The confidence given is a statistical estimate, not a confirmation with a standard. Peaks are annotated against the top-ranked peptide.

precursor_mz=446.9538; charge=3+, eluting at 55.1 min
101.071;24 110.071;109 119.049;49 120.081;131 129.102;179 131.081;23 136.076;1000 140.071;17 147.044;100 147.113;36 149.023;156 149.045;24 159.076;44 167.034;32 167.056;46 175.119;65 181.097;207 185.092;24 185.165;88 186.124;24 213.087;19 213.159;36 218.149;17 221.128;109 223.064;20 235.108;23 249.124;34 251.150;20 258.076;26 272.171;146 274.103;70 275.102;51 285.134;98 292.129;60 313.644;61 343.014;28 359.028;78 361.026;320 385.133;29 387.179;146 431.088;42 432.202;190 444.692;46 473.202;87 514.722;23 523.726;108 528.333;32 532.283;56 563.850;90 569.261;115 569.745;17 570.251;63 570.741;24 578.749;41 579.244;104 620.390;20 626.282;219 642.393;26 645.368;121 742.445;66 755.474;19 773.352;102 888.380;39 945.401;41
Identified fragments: y1+ (147.11) | y2+ (218.15) | y7+ (742.45) | y10++ (528.33) | y11++ (563.85) | y12++ (620.39) | b2+ (213.16) | y1-H2O+ (129.10) | a2+ (185.17) | imm(Q) (101.07)
Best match: VLAGKKPQSVLAK
Estimated confidence: 90%
Modified residues: none; Molecular formula: C61H111N17O16; Monoisotopic mass: 1337.8395 Da; Precursor mass error: +0.1 ppm; Explained intensity: 11%; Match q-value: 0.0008; Protein match: IP17216p (RpL23a, A1A6X4); Residues: 86-98; Precursor neutral mass: 1337.840 Da; Order taken from the database: G4-K6, P7-L11
Probably mixed in: YQTGDFGHC(cam)PR [z=3] - y1+ (175.12) | y2+ (272.17) | b2+ (292.13) | y3+ (432.20) | y4+ (569.26) | y5+ (626.28) | y6+ (773.35) | y7+ (888.38) | y8+ (945.40)

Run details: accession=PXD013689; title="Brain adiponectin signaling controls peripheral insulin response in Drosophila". The sample was prepared from Drosophila melanogaster. Conditions of this sample: material: whole larvae lysate; extract: anti-Myc immunoprecipitation. Protease: trypsin. Instrument used: Q Exactive.